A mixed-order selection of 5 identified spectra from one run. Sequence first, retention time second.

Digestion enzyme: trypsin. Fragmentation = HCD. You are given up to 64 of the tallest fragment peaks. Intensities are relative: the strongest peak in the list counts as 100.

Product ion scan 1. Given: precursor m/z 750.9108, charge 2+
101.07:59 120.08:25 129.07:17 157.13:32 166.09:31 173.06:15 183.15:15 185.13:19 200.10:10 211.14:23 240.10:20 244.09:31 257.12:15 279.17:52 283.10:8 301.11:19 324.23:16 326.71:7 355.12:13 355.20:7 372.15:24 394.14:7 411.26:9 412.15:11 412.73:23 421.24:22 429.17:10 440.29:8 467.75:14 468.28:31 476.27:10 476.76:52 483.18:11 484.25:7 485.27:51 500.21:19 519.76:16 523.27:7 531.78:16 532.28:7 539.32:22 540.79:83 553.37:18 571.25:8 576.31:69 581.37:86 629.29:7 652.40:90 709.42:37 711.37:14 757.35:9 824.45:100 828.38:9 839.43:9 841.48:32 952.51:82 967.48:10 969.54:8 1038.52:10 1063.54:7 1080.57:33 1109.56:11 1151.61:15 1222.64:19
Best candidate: IPISGIAGDQQAALF
How sure: fairly high
Not ruled out: -
Explained peaks: 101.07 = Q immonium, 120.08 = F immonium, 129.07 = int. AG, 157.13 = int. IA-CO, 166.09 = y1, 173.06 = int. GD, 183.15 = a2, 185.13 = int. IA, 200.10 = int. QA, 211.14 = b2, 244.09 = int. DQ, 257.12 = int. QQ, 279.17 = y2, 301.11 = int. GDQ, 324.23 = b3, 355.20 = int. PISG, 372.15 = int. DQQ, 411.26 = b4, 421.24 = y4, 429.17 = int. GDQQ, 440.29 = a5, 468.28 = b5, 532.28 = y5-NH3, 539.32 = int. PISGIA, 553.37 = a6, 581.37 = b6, 652.40 = b7, 709.42 = b8, 824.45 = b9, 952.51 = b10, 1063.54 = b11-NH3, 1080.57 = b11, 1151.61 = b12, 1222.64 = b13
Elution time: 68.0 minutes

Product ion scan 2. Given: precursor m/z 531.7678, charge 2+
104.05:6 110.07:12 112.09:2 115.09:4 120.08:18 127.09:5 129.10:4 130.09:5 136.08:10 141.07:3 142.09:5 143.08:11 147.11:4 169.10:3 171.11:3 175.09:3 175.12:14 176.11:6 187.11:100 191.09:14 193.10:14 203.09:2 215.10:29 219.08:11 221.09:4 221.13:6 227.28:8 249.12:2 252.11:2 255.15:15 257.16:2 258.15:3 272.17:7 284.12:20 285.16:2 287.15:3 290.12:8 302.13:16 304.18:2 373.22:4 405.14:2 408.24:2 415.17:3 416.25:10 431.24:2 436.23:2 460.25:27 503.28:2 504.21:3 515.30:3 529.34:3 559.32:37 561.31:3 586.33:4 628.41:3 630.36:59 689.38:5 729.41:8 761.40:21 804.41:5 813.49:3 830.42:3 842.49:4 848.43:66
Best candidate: DVSMAVSTPR
How sure: high
Not ruled out: -
Explained peaks: 104.05 = M immonium, 112.09 = R-NH3 immonium, 171.11 = int. AV, 175.09 = int. MA-CO, 175.12 = y1, 187.11 = a2, 191.09 = int. SM-CO, 203.09 = int. MA, 215.10 = b2, 219.08 = int. SM, 255.15 = y2-NH3, 258.15 = int. AVS, 272.17 = y2, 284.12 = b3-H2O, 290.12 = int. SMA, 302.13 = b3, 373.22 = y3, 415.17 = b4-H2O, 460.25 = y4, 504.21 = b5, 559.32 = y5, 630.36 = y6, 761.40 = y7, 830.42 = y8-H2O, 848.43 = y8
Elution time: 22.2 minutes

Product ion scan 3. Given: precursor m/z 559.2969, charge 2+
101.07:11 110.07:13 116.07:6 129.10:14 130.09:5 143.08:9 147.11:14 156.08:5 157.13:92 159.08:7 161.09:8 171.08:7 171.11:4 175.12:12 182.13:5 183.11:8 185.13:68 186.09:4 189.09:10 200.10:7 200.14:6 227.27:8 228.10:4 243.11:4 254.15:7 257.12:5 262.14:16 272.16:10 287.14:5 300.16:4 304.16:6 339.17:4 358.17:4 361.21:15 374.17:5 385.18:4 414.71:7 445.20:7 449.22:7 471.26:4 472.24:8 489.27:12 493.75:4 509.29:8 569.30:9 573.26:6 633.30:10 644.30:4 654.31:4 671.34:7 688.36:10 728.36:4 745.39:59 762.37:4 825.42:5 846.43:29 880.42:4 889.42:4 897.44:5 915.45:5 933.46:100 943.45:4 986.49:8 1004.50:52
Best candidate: IASTGQAQVDK
How sure: high
Not ruled out: -
Explained peaks: 101.07 = Q immonium, 129.10 = y1-H2O, 130.09 = y1-NH3, 147.11 = y1, 157.13 = a2, 159.08 = int. AS, 161.09 = int. ST-CO, 171.08 = int. ST-H2O, 185.13 = b2, 186.09 = int. GQ, 189.09 = int. ST, 200.10 = int. QA, 254.15 = b3-H2O, 257.12 = int. GQA, 262.14 = y2, 272.16 = b3, 287.14 = int. TGQ, 358.17 = int. TGQA, 361.21 = y3, 374.17 = int. STGQ, 385.18 = int. GQAQ, 414.71 = y8-H2O(2+), 471.26 = y4-H2O, 472.24 = y4-NH3, 489.27 = y4, 493.75 = y10-H2O(2+), 671.34 = y6-NH3, 688.36 = y6, 728.36 = y7-NH3, 745.39 = y7, 846.43 = y8, 915.45 = y9-H2O, 933.46 = y9, 986.49 = y10-H2O, 1004.50 = y10
Elution time: 1.6 minutes

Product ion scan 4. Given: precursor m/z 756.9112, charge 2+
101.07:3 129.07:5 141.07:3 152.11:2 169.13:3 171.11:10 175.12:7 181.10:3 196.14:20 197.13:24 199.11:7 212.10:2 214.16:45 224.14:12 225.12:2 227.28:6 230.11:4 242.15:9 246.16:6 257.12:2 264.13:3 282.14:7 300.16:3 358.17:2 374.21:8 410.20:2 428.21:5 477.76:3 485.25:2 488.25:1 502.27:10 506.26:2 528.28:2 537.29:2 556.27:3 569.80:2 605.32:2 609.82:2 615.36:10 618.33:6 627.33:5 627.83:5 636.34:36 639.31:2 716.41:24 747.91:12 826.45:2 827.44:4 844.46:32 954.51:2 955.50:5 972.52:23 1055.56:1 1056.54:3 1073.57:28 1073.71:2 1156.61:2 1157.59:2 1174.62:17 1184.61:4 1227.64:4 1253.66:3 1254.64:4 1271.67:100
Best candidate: QLPTTQQTLQQAR
How sure: high
Not ruled out: -
Explained peaks: 101.07 = a1, 171.11 = int. PT-CO, 175.12 = y1, 181.10 = int. PT-H2O, 199.11 = int. PT, 212.10 = int. TQ-H2O, 214.16 = a2, 224.14 = b2-H2O, 225.12 = b2-NH3, 230.11 = int. TQ, 242.15 = b2, 246.16 = y2, 257.12 = int. QQ, 282.14 = int. PTT-H2O, 300.16 = int. PTT, 358.17 = int. TQQ, 374.21 = y3, 428.21 = int. PTTQ, 477.76 = y8-H2O(2+), 485.25 = y4-NH3, 502.27 = y4, 528.28 = y9-H2O(2+), 537.29 = y9(2+), 556.27 = int. PTTQQ, 615.36 = y5, 627.33 = y11-H2O(2+), 627.83 = y11-NH3(2+), 636.34 = y11(2+), 716.41 = y6, 747.91 = p-H2O(2+), 826.45 = y7-H2O, 827.44 = y7-NH3, 844.46 = y7, 954.51 = y8-H2O, 955.50 = y8-NH3, 972.52 = y8, 1055.56 = y9-H2O, 1056.54 = y9-NH3, 1073.57 = y9, 1156.61 = y10-H2O, 1157.59 = y10-NH3, 1174.62 = y10, 1253.66 = y11-H2O, 1254.64 = y11-NH3, 1271.67 = y11
Elution time: 20.1 minutes

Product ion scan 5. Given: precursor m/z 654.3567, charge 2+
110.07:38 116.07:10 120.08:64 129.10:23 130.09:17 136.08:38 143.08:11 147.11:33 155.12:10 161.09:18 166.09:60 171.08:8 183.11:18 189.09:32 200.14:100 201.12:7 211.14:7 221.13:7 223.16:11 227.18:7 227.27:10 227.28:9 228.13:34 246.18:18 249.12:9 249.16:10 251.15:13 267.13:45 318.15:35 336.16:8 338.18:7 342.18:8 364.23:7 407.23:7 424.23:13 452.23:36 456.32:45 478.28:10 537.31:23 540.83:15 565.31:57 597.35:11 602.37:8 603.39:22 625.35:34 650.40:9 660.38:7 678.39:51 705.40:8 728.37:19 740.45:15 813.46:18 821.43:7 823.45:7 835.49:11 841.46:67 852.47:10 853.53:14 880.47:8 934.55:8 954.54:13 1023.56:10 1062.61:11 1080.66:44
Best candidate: INSHLLYISTF
How sure: high
Not ruled out: -
Explained peaks: 110.07 = H immonium, 120.08 = F immonium, 136.08 = Y immonium, 161.09 = int. ST-CO, 166.09 = y1, 171.08 = int. ST-H2O, 183.11 = int. IS-H2O, 189.09 = int. ST, 200.14 = a2, 201.12 = int. IS, 223.16 = int. HL-CO, 227.18 = int. LL, 228.13 = b2, 249.12 = y2-H2O, 251.15 = int. HL, 267.13 = y2, 336.16 = y3-H2O, 338.18 = int. SHL, 364.23 = int. HLL, 424.23 = a4, 452.23 = b4, 537.31 = a5, 565.31 = b5, 650.40 = a6, 660.38 = b6-H2O, 678.39 = b6, 813.46 = a7, 823.45 = b7-H2O, 841.46 = b7, 954.54 = b8, 1023.56 = b9-H2O
Elution time: 55.9 minutes